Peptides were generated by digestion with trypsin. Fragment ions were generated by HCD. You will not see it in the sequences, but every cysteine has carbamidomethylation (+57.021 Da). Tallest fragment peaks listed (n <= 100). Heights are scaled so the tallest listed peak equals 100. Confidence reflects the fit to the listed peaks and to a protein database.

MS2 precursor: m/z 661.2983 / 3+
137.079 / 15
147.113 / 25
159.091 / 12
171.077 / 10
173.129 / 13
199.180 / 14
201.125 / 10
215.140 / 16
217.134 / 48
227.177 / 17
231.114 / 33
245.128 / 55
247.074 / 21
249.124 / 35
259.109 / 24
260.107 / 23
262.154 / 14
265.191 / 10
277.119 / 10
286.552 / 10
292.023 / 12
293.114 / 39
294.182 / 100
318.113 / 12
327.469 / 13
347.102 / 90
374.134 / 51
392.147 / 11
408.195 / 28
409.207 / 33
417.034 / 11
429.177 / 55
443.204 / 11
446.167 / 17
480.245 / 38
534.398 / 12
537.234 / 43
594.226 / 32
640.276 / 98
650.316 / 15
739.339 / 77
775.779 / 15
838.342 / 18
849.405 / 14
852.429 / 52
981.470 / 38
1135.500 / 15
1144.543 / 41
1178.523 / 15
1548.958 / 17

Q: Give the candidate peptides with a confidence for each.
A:
1. EFDMAPFYELVCADFK (99%)

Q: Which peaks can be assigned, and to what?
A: 147.113 -> y1; 217.134 -> internal PF-CO; 245.128 -> internal PF; 247.074 -> internal DM; 249.124 -> a2; 259.109 -> b2-H2O; 260.107 -> internal VC; 277.119 -> b2; 293.114 -> internal YE; 294.182 -> y2; 318.113 -> internal DMA; 347.102 -> internal CAD; 374.134 -> b3-H2O; 392.147 -> b3; 408.195 -> internal PFY; 409.207 -> y3; 446.167 -> internal VCAD; 480.245 -> y4; 537.234 -> internal PFYE; 594.226 -> b5; 640.276 -> y5; 650.316 -> internal PFYEL; 739.339 -> y6; 838.342 -> b7; 852.429 -> y7; 981.470 -> y8; 1144.543 -> y9

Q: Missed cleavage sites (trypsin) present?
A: No site was missed.